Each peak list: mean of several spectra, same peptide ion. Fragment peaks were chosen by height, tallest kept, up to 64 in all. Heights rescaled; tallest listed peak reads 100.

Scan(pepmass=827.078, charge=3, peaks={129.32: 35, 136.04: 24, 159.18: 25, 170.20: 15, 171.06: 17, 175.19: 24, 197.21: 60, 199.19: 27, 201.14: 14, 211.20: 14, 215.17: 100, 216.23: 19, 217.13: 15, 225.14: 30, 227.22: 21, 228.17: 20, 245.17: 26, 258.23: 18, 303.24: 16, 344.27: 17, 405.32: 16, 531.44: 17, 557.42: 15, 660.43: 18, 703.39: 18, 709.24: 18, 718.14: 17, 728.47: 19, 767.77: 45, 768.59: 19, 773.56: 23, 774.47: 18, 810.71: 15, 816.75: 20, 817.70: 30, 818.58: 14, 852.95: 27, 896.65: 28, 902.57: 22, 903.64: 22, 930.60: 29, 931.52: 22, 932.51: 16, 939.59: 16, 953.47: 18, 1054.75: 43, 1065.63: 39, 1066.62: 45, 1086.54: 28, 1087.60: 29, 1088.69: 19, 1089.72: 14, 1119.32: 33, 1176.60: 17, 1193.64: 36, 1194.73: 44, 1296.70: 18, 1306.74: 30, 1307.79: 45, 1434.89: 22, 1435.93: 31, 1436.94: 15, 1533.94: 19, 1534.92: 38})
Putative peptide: EIESDNSAVVQ(deam)LQYELEVERK
Match confidence: leaning, 65%
Competing matches: EIESDNSAVVQLQ(deam)YELEVERK [doubtful, 30%]
Annotation (top candidate): 136.04 = imm(Y) | 215.17 = a2 | 225.14 = b2-H2O | 303.24 = y2 | 344.27 = a3 | 531.44 = y4 | 660.43 = y5 | 767.77 = y12++ | 773.56 = y6 | 817.70 = y13++ | 852.95 = y14++ | 896.65 = y15++ | 902.57 = y7 | 953.47 = y16++ | 1054.75 = y18++ | 1065.63 = y8 | 1119.32 = y19++ | 1176.60 = y9-NH3 | 1193.64 = y9 | 1306.74 = y10 | 1435.93 = y11 | 1436.94 = y11 13C | 1534.92 = y12

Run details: The sample comes from Zea mays. How were the ions fragmented? By HCD. Fragment m/z values are accurate only to about 0.5.